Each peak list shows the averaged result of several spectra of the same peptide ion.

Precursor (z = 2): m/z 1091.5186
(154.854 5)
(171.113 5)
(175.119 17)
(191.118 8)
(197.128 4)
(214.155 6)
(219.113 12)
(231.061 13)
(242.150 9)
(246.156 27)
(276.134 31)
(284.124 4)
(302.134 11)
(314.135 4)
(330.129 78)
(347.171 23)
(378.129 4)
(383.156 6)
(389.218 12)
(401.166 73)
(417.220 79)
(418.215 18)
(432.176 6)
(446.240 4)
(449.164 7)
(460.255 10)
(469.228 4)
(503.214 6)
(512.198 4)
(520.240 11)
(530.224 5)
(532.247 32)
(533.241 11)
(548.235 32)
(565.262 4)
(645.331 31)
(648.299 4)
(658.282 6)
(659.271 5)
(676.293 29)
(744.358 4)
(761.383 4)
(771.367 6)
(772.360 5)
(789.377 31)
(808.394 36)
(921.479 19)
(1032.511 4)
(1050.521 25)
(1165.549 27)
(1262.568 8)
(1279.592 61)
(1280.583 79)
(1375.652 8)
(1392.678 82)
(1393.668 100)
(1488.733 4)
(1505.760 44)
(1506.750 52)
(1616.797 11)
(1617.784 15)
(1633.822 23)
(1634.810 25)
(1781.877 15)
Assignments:
175.119,y1 +R
246.156,y2 +A
417.220,y4 +GN
532.247,y5 +D
645.331,y6 +L
808.394,y7 +Y
921.479,y8 +L
1050.521,y9 +E
1165.549,y10 +D
1280.583,y11 +N[Deamidated]
1393.668,y12 +I
1506.750,y13 +I
1634.810,y14 +Q
1781.877,y15 +F
231.061,b2 +DD
330.129,b3 +V
401.166,b4 +A
548.235,b5 +F
676.293,b6 +Q
789.377,b7 +I
1032.511,y9-H2O
1262.568,y11-H2O
1375.652,y12-H2O
1488.733,y13-H2O
1616.797,y14-H2O
1617.784,y14-NH3
383.156,b4-H2O
530.224,b5-H2O
658.282,b6-H2O
659.271,b6-NH3
771.367,b7-H2O
302.134,a3
520.240,a5
648.299,a6
761.383,a7
171.113,int(VA)
191.118,int(AF-CO)
214.155,int(QI-CO)
219.113,int(AF)
242.150,int(QI)
276.134,int(FQ)
347.171,int(AFQ)
389.218,int(FQI)
446.240,int(VAFQ)
460.255,int(AFQI)
533.241,y5 iso1
772.360,b7-H2O iso1
First choice: DDVAFQIIN[Deamidated]DELYLDGNAR
Posterior probability: 99%
Other possibilities: n/a
Theoretical neutral mass: 2181.0226 Da; Intensity explained: 79%; Order not fixed by the main ion series: G16-N17

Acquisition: Sample from Escherichia coli. The technique used to fragment the peptides was HCD.